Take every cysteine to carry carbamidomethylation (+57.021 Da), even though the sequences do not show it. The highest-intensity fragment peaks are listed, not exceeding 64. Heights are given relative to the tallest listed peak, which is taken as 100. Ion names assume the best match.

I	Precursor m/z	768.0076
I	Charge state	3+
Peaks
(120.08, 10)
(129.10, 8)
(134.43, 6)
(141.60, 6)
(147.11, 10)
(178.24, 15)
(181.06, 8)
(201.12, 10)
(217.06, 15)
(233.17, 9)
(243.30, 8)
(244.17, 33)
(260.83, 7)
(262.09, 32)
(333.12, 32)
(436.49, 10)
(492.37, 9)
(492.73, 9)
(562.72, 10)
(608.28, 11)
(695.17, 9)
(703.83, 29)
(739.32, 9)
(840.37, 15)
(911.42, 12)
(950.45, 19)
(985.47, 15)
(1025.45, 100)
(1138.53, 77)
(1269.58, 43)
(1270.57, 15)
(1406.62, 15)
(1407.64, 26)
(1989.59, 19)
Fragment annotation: [(262.09, "b2"), (333.12, "b3"), (608.28, "y5"), (703.83, "y12++"), (739.32, "y6"), (840.37, "y7"), (911.42, "y8"), (985.47, "y17++"), (1025.45, "y9"), (1138.53, "y10"), (1269.58, "y11"), (1406.62, "y12")]
Best candidate: M[+15.9949]NAATEYVHMLNATMCATTR
How sure: near certain
Chemical formula: C93H152N28O32S4; Theoretical neutral mass: 2301.0010 Da; Precursor mass error: -0.0 ppm; Intensity explained: 59%; Bond coverage: 10 of 19; Protein: serine--tRNA ligase (LOC113505465, A0A7E5WV00); Order not shown by the fragments: M1-N2, A4-V8, C16-R20

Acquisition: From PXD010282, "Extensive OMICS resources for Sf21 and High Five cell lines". Species listed for the study: Spodoptera frugiperda and Trichoplusia ni. Recorded for this sample: strain: High Five; material: cells; extract: tryptic peptides, high pH reversed-phase prefractionated; method: MaxQuant Andromeda peak list, HCD FTMS. The proteins were cleaved with trypsin. Multiply charged fragments may be listed at their singly charged m/z, since the data were charge-deconvoluted.